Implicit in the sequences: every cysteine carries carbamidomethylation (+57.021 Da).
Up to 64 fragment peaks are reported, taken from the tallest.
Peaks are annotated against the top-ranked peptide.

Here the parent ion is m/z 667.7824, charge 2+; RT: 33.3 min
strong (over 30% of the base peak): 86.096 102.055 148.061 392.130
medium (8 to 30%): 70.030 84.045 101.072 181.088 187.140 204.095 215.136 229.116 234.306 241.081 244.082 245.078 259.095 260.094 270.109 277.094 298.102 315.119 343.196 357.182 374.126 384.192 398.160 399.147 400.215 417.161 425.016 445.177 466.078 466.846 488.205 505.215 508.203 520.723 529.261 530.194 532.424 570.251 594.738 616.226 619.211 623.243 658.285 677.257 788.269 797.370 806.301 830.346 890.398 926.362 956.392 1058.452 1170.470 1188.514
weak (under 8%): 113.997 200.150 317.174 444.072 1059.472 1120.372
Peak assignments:
148.061	y1 +E
392.130	y3 +DE
505.215	y4 +L
677.257	y6 +GD
806.301	y7 +E
215.136	b2 +TI
343.196	b3 +Q
400.215	b4 +G
529.261	b5 +E
830.346	b8 +EGD
1058.452	b10 +LD
259.095	y2-H2O
374.126	y3-H2O
1170.470	b11-NH3
84.045	E-H2O immonium
86.096	L/I immonium
101.072	Q immonium
102.055	E immonium
Candidate: TIQGEEGDLDEE
P(correct): 0.99
Runners-up: none in contention
Modified residues: none
Chemical formula: C53H83N13O27
Monoisotopic mass: 1333.5521 Da
Precursor error: -1.4 ppm
Intensity explained: 46%
Backbone bonds with an ion: 9 of 11
From protein: Large ribosomal subunit protein uL29 (rpmC, I3R7Q2)
Position in protein: 59-70
Observed mass: 1333.550 Da
Residues whose order the peaks leave open: T1-I2, G7-D8

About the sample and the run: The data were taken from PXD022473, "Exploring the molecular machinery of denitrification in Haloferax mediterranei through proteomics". Organism: Haloferax mediterranei ATCC 33500. Sample details: strain: R-4 (ATCC 33500); material: membrane fraction (detergent micelles); genotype: wild type; treatment: anaerobic with 50 mM nitrate (denitrifying); time: 6 days anaerobic incubation; medium: 20% salt water with 0.5% yeast extract; extract: Triton X-100 solubilised membrane proteins; method: reversed-phase peptide LC, positive ESI QTOF, Auto MS/MS. Enzyme used for proteolysis: trypsin. MS/MS fragmentation: CID.